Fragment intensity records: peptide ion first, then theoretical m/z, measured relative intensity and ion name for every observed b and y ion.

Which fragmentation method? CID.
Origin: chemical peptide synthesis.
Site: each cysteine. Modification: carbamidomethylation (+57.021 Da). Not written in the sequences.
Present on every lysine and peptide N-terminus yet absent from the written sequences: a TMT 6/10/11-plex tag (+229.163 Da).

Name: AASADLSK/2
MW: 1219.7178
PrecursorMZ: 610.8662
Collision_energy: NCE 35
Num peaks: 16
301.207 16 b1
372.244 13 b2
376.276 40 y1
381.732 1 y5^2+
459.276 11 b3
460.766 2 y7^2+
463.308 18 y2
530.314 14 b4
576.392 100 y3
645.341 93 b5
691.419 18 y4
758.425 11 b6
762.456 12 y5
845.457 15 b7
849.488 22 y6
920.525 24 y7

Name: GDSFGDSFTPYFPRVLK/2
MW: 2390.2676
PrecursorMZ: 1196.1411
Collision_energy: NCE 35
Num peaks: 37
376.276 4 y1
402.219 15 b2
489.251 6 b3
588.428 5 y3
624.887 5 y8^2+
636.319 6 b4
675.411 4 y9^2+
693.341 10 b5
744.529 2 y4
748.945 4 y10^2+
792.461 50 y11^2+
808.367 96 b6
841.582 20 y5
849.974 2 y12^2+
878.485 4 y13^2+
895.399 5 b7
951.965 14 b15^2+
988.651 15 y6
995.535 92 y15^2+
1008.507 17 b16^2+
1042.468 10 b8
1053.049 6 y16^2+
1143.516 55 b9
1151.714 14 y7
1240.568 2 b10
1248.767 52 y8
1349.814 13 y9
1403.632 7 b11
1496.883 7 y10
1550.700 19 b12
1583.915 100 y11
1647.753 2 b13
1698.942 5 y12
1755.963 8 y13
1803.854 1 b14
1902.922 4 b15
1990.064 23 y15

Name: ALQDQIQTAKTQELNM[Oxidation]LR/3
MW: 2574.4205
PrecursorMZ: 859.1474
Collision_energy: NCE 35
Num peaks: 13
657.377 100 b4
778.464 40 b10^2+
785.435 40 b5
828.988 20 b11^2+
839.461 80 y12^2+
893.017 20 b12^2+
898.520 20 b6
919.467 20 y7
957.538 80 b13^2+
960.033 80 y14^2+
1014.081 20 b14^2+
1071.102 20 b15^2+
1201.162 20 b17^2+

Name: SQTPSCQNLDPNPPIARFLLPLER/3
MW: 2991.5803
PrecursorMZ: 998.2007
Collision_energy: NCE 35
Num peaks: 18
445.261 2 b2
514.298 1 y4
546.308 4 b3
711.435 6 y12^2+
816.983 100 y14^2+
874.496 1 y15^2+
887.535 1 y7
1132.525 1 b8
1183.610 1 b19^2+
1224.147 6 y21^2+
1240.152 2 b20^2+
1245.609 1 b9
1274.671 1 y22^2+
1345.220 2 b22^2+
1360.636 65 b10
1409.742 7 b23^2+
1571.732 1 b12
1632.958 2 y14

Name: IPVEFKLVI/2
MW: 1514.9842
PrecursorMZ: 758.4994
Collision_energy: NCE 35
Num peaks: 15
231.170 2 y2
343.254 40 b1
344.254 7 y3
539.375 2 b3
587.376 14 y8^2+
643.418 23 b7^2+
668.418 7 b4
692.952 35 b8^2+
701.512 12 y4
815.486 1 b5
848.581 7 y5
977.623 3 y6
1076.692 2 y7
1172.744 5 b6
1173.745 100 y8

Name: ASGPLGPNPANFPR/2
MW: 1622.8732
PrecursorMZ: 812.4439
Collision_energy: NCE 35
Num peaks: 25
272.172 11 y2
301.207 28 b1
388.239 31 b2
419.240 9 y3
445.261 31 b3
533.283 8 y4
542.314 10 b4
590.317 5 y11^2+
604.320 3 y5
618.828 4 y12^2+
655.398 77 b5
701.373 54 y6
712.419 66 b6
912.469 70 y8
923.515 85 b8
969.490 100 y9
1020.568 2 b9
1082.574 9 y10
1091.605 17 b10
1179.627 54 y11
1205.648 22 b11
1236.648 48 y12
1323.680 63 y13
1352.716 27 b12
1449.769 5 b13

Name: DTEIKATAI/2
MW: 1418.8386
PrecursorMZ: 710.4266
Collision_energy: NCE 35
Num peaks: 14
345.197 25 b1
446.245 6 b2
523.318 45 b5^2+
558.837 36 b6^2+
575.287 26 b3
609.361 100 b7^2+
644.879 90 b8^2+
688.371 69 b4
732.482 18 y5
845.566 17 y6
974.608 10 y7
1045.629 1 b5
1075.656 21 y8
1116.667 3 b6

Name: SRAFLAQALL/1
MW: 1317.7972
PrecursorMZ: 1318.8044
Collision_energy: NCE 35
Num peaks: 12
473.303 8 b2
515.319 1 y5
544.340 5 b3
628.403 2 y6
691.409 6 b4
804.493 9 b5
846.508 2 y8
875.530 28 b6
1002.609 14 y9
1003.589 28 b7
1074.626 50 b8
1187.710 100 b9